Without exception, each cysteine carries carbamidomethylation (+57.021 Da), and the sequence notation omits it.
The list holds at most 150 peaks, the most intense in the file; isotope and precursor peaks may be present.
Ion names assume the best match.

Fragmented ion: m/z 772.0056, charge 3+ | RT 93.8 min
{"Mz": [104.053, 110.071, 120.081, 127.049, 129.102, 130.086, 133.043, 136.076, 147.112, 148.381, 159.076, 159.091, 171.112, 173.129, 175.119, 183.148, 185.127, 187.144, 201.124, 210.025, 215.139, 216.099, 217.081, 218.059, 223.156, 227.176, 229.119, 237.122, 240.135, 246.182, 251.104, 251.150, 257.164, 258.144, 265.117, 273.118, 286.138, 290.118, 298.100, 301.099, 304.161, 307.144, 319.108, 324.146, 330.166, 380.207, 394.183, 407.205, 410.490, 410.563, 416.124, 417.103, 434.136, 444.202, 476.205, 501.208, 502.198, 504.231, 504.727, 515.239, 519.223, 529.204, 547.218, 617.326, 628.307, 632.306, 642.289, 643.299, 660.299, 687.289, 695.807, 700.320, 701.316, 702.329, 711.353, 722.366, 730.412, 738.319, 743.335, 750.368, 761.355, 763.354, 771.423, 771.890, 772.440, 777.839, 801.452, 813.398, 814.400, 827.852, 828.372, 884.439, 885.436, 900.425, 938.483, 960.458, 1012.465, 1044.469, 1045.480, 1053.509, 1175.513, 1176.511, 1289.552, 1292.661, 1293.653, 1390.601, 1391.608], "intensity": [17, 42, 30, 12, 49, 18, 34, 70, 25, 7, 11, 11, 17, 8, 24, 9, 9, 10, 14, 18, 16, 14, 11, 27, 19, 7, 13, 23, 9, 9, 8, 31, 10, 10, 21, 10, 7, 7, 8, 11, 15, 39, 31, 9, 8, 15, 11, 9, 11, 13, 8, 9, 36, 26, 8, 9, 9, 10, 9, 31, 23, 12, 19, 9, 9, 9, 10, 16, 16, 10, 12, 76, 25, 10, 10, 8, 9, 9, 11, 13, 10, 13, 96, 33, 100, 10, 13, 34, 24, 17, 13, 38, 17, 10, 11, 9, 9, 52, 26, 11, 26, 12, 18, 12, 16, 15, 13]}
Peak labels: y1 +K = 147.112, y2 +C = 307.144, y3 +H = 444.202, y4 +A = 515.239, y5 +Q = 643.299, y6 +G = 700.320, y7 +L = 813.398, y7²⁺ = 407.205, y8 +A = 884.439, y9 +C = 1044.469, y10 +M = 1175.513, y11 +N = 1289.552, y12 +T = 1390.601, y12²⁺ = 695.807, y14²⁺ +TY = 827.852, b2 +CG = 218.059, b3 +T = 319.108, b4 +D = 434.136, b5 +L = 547.218, b6 +I = 660.299, b7 +T = 761.355, y1-H2O = 129.102, y1-NH3 = 130.086, y2-NH3 = 290.118, y12-NH3²⁺ = 687.289, b3-H2O = 301.099, b4-H2O = 416.124, b5-H2O = 529.204, b6-H2O = 642.289, b7-H2O = 743.335, a1 = 133.043, a5 = 519.223, a6 = 632.306, internal GT = 159.076, internal LG = 171.112, internal AL = 185.127, internal IT-CO = 187.144, internal DL-CO = 201.124, internal IT = 215.139, internal TN = 216.099, internal TD = 217.081, internal LI = 227.176, internal DL = 229.119, internal TY-CO = 237.122, internal TY = 265.117, internal TDL = 330.166, internal GQAH = 394.183, imm. M = 104.053, imm. H = 110.071, imm. Y = 136.076, y7 isotope = 814.400, y8 isotope = 885.436, y9 isotope = 1045.480, y10 isotope = 1176.511, y12 isotope = 1391.608
Best candidate: CGTDLITYTNMCALGQAHCK
Confidence: 0.99
PTMs: only the fixed ones
Error: -2.6 ppm
Neutral mass: 2312.995 Da
Order not fixed by the main ion series: C1-G2

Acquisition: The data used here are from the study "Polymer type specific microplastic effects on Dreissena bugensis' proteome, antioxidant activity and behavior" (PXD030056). Source organism: Dreissena rostriformis bugensis. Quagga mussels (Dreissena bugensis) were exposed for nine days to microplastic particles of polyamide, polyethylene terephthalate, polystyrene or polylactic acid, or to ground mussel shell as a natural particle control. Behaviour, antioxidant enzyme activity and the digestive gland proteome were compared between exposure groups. Recorded for this sample: material: digestive gland. Digestion: trypsin. Instrument | Q Exactive HF-X.